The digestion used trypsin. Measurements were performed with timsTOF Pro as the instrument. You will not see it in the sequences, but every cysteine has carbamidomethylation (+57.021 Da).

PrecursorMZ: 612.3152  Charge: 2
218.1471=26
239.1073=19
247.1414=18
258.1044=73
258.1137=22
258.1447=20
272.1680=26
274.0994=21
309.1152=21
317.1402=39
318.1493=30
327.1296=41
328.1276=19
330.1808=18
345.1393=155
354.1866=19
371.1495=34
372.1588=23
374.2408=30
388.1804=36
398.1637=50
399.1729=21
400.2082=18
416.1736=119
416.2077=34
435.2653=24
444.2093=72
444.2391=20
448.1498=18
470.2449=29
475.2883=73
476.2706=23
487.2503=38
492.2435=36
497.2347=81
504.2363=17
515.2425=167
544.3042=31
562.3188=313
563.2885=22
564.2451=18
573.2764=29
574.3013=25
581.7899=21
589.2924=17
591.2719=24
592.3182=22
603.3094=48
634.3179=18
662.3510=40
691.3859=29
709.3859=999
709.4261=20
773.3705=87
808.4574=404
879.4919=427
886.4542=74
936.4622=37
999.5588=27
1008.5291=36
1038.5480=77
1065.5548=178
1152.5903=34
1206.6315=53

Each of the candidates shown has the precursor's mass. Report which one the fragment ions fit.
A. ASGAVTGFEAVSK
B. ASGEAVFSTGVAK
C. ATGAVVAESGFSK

It is B, ASGEAVFSTGVAK. Matched ions (b and y): 4 for A, 13 for B and 1 for C.

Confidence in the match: 99%
Peaks accounted for:
218.1471	y2
247.1414	internal VF
258.1447	internal TGV
327.1296	b4-H2O
345.1393	b4
374.2408	y4
388.1804	a5
398.1637	b5-H2O
416.1736	b5
475.2883	y5
487.2503	a6
497.2347	b6-H2O
515.2425	b6
544.3042	y6-H2O
562.3188	y6
603.3094	precursor-H2O²⁺
691.3859	y7-H2O
709.3859	y7
808.4574	y8
879.4919	y9
1008.5291	y10
1065.5548	y11
1152.5903	y12